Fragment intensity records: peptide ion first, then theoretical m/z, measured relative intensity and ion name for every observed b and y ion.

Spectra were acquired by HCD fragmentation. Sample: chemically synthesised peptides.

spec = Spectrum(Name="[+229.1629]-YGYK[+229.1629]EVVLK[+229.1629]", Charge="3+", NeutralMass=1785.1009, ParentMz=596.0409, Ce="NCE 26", peak_list=[(376.276, 29.0, "y1"), (393.234, 26.0, "b1"), (450.255, 6.0, "b2"), (485.792, 17.0, "b4++"), (489.360, 47.0, "y2"), (550.313, 100.0, "b5++"), (587.402, 17.0, "y6++"), (588.428, 61.0, "y3"), (599.847, 99.0, "b6++"), (649.381, 83.0, "b7++"), (668.934, 9.0, "y7++"), (687.497, 40.0, "y4"), (697.445, 84.0, "y8++"), (705.924, 52.0, "b8++")])

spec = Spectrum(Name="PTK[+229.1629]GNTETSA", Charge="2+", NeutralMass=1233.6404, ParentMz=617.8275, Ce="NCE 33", peak_list=[(177.087, 19.0, "y2"), (199.108, 11.0, "b2"), (278.135, 22.0, "y3"), (364.219, 21.0, "b5++"), (414.742, 18.0, "b6++"), (479.264, 100.0, "b7++"), (529.788, 75.0, "b8++"), (556.366, 33.0, "b3"), (573.304, 9.0, "b9++"), (613.387, 21.0, "b4"), (727.430, 34.0, "b5"), (828.478, 17.0, "b6"), (957.520, 58.0, "b7")])

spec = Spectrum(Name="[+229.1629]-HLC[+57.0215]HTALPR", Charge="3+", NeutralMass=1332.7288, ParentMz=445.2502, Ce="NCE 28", peak_list=[(175.119, 8.0, "y1"), (184.118, 2.0, "b1++"), (240.660, 2.0, "b2++"), (272.172, 13.0, "y2"), (320.676, 15.0, "b3++"), (347.703, 27.0, "y6++"), (367.229, 42.0, "b1"), (385.256, 15.0, "y3"), (389.205, 27.0, "b4++"), (427.719, 7.0, "y7++"), (439.729, 28.0, "b5++"), (456.293, 79.0, "y4"), (475.247, 13.0, "b6++"), (480.313, 45.0, "b2"), (484.261, 7.0, "y8++"), (531.789, 5.0, "b7++"), (557.341, 100.0, "y5"), (580.316, 5.0, "b8++"), (640.344, 57.0, "b3"), (694.399, 23.0, "y6"), (777.403, 2.0, "b4"), (854.430, 4.0, "y7"), (967.514, 2.0, "y8")])

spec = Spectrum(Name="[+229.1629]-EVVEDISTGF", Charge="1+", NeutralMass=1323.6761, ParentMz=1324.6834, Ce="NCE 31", peak_list=[(359.213, 16.0, "b1"), (458.281, 23.0, "b2"), (557.350, 20.0, "b3"), (686.392, 18.0, "b4"), (801.419, 100.0, "b5"), (914.503, 23.0, "b6"), (1001.535, 15.0, "b7"), (1102.583, 4.0, "b8"), (1159.604, 4.0, "b9")])

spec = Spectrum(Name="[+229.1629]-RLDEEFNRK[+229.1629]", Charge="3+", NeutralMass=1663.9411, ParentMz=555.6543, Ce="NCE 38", peak_list=[(193.639, 2.0, "b1++"), (266.692, 4.0, "y2++"), (307.695, 30.0, "b3++"), (323.714, 5.0, "y3++"), (372.216, 5.0, "b4++"), (376.276, 37.0, "y1"), (386.271, 15.0, "b1"), (397.248, 62.0, "y4++"), (436.737, 7.0, "b5++"), (461.769, 51.0, "y5++"), (499.355, 3.0, "b2"), (510.272, 3.0, "b6++"), (526.290, 100.0, "y6++"), (567.293, 5.0, "b7++"), (583.804, 9.0, "y7++"), (614.382, 54.0, "b3"), (640.346, 25.0, "y8++"), (645.344, 18.0, "b8++"), (743.425, 12.0, "b4"), (872.468, 12.0, "b5"), (1051.573, 2.0, "y6"), (1133.579, 2.0, "b7")])

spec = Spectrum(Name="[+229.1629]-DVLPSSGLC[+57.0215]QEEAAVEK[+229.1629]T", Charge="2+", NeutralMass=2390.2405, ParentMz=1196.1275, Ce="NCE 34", peak_list=[(345.197, 78.0, "b1"), (444.266, 100.0, "b2"), (477.323, 23.0, "y2"), (557.350, 91.0, "b3"), (606.366, 21.0, "y3"), (654.402, 4.0, "b4"), (705.434, 12.0, "y4"), (741.434, 5.0, "b5"), (776.472, 10.0, "y5"), (828.466, 4.0, "b6"), (847.509, 9.0, "y6"), (885.488, 4.0, "b7"), (917.956, 1.0, "y15++"), (976.551, 5.0, "y7"), (998.572, 4.0, "b8"), (1105.594, 4.0, "y8"), (1158.603, 1.0, "b9"), (1233.652, 2.0, "y9"), (1393.683, 2.0, "y10"), (1544.746, 1.0, "b12")])

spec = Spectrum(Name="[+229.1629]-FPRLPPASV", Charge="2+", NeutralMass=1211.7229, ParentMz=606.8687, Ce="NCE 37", peak_list=[(118.086, 8.0, "y1"), (205.118, 27.0, "y2"), (276.155, 2.0, "y3"), (372.242, 7.0, "b4++"), (373.208, 18.0, "y4"), (377.239, 62.0, "b1"), (420.768, 18.0, "b5++"), (469.295, 21.0, "b6++"), (470.261, 100.0, "y5"), (474.291, 3.0, "b2"), (504.813, 23.0, "b7++"), (548.329, 23.0, "b8++"), (583.345, 5.0, "y6"), (630.393, 22.0, "b3"), (743.477, 7.0, "b4"), (836.499, 51.0, "y8"), (1008.619, 5.0, "b7")])

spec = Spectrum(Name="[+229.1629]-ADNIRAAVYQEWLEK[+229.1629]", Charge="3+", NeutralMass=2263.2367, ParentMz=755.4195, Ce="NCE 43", peak_list=[(253.163, 5.0, "y2++"), (301.207, 16.0, "b1"), (376.276, 100.0, "y1"), (400.235, 20.0, "b5++"), (416.234, 47.0, "b2"), (435.753, 5.0, "b6++"), (471.272, 12.0, "b7++"), (505.318, 54.0, "y2"), (520.806, 13.0, "b8++"), (530.277, 35.0, "b3"), (602.338, 8.0, "b9++"), (618.402, 35.0, "y3"), (643.361, 17.0, "b4"), (666.367, 22.0, "b10++"), (730.888, 32.0, "b11++"), (799.462, 3.0, "b5"), (804.482, 20.0, "y4"), (811.449, 2.0, "y11++"), (823.928, 8.0, "b12++"), (880.470, 3.0, "b13++"), (925.012, 3.0, "y13++"), (933.524, 6.0, "y5"), (941.537, 2.0, "b7"), (1061.583, 2.0, "y6"), (1203.668, 4.0, "b9"), (1224.646, 3.0, "y7"), (1331.727, 1.0, "b10"), (1460.770, 4.0, "b11")])

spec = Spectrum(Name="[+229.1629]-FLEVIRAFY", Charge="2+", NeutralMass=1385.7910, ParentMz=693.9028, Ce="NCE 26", peak_list=[(182.081, 19.0, "y1"), (329.150, 28.0, "y2"), (377.239, 61.0, "b1"), (490.323, 35.0, "b2"), (494.313, 79.0, "b6++"), (529.832, 42.0, "b7++"), (603.366, 95.0, "b8++"), (619.365, 79.0, "b3"), (669.372, 35.0, "y5"), (718.434, 100.0, "b4"), (768.440, 71.0, "y6"), (831.518, 31.0, "b5"), (897.483, 49.0, "y7"), (1010.567, 91.0, "y8")])

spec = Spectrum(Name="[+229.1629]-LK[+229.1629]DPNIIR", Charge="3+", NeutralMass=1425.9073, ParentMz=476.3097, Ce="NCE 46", peak_list=[(175.119, 57.0, "y1"), (288.203, 7.0, "y2"), (343.254, 11.0, "b1"), (350.760, 8.0, "b2++"), (401.287, 5.0, "y3"), (408.273, 71.0, "b3++"), (456.800, 5.0, "b4++"), (513.821, 24.0, "b5++"), (515.330, 2.0, "y4"), (570.363, 1.0, "b6++"), (612.383, 100.0, "y5"), (815.539, 2.0, "b3"), (1026.635, 2.0, "b5")])